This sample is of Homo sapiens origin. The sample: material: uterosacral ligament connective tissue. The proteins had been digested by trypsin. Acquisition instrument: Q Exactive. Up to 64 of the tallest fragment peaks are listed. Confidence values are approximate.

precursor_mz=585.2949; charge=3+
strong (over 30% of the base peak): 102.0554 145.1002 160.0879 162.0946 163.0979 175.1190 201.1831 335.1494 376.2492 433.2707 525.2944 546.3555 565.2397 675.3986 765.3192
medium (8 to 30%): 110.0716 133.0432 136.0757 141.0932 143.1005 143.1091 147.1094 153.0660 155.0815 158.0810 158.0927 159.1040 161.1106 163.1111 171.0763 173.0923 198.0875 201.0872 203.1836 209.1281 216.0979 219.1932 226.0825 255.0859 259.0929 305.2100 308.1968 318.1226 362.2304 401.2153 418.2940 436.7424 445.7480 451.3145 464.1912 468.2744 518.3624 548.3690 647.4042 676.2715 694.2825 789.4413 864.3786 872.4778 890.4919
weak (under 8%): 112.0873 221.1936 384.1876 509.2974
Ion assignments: y1 = 175.12, y2 = 335.15, y3 = 464.19, y4 = 565.24, y5 = 694.28, y6 = 765.32, b1 = 376.25, b2 = 433.27, b3 = 546.36, b4 = 675.40, b5 = 789.44, b6 = 890.49, y1-NH3 = 158.09, y2-NH3 = 318.12, y5-H2O = 676.27, b6-H2O = 872.48, a3 = 518.36, a4 = 647.40, int AE-CO = 173.09, int NT-H2O = 198.09, int AE = 201.09, int NT = 216.10, Imm-E = 102.06, Imm-R-NH3 = 112.09, Imm-C(cam) = 133.04, cleaved tag = 305.21
First choice: (itraq8)-AGLENTVAETEC(cam)R
Estimated confidence: near certain, 99%
PTMs: an iTRAQ 8-plex tag on the N-terminus and carbamidomethylation on C12
Molecular formula: C64[13C]7H120N21[15N]O27S
Calculated mass: 1752.8619 Da
Cleavages seen: 12 of 12
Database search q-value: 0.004
Order taken from the database: none